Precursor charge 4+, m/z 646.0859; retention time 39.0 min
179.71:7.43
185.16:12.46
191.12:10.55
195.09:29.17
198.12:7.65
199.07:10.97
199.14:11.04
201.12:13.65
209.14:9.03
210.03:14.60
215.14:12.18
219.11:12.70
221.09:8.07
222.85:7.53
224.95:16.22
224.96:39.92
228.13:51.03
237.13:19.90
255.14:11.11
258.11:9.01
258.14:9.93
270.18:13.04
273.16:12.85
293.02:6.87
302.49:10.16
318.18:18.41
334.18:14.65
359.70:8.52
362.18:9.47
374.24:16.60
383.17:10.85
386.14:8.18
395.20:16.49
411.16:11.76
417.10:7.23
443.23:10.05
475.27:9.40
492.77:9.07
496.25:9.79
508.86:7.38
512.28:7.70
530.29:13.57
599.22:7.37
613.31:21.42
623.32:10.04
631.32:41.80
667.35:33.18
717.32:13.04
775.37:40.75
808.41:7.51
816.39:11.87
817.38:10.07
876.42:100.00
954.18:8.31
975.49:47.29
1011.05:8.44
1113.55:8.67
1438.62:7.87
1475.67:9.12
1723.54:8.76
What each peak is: y9+ = 876.42, GGI internal = 228.13, y10+ = 975.49, y6+ = 631.32, y8+ = 775.37, b6+ = 667.35, FAV internal = 318.18, y4+ = 374.24, GTVH internal = 395.20, b6++ = 334.18, b5+ = 530.29, AVV internal = 270.18, b2+ = 273.16, TDGH internal = 411.16, b2-H2O+ = 255.14, b8++ = 443.23, GTV internal = 258.14, b9++ = 492.77, b5-H2O+ = 512.28
Ranking:
1. [Carbamidomethyl]-SKGTVHFAVVITDGHVTGSPC[Carbamidomethyl]GGIK: 0.35

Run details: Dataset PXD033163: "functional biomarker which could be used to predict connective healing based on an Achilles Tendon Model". Taxonomy: Homo sapiens. Sample details: material: Achilles tendon biopsy; clinical group: acute Achilles tendon rupture; method: C18 nanoLC, Q Exactive HF, data-dependent HCD. Proteins were subjected to digestion with trypsin. Precursors were fragmented using HCD.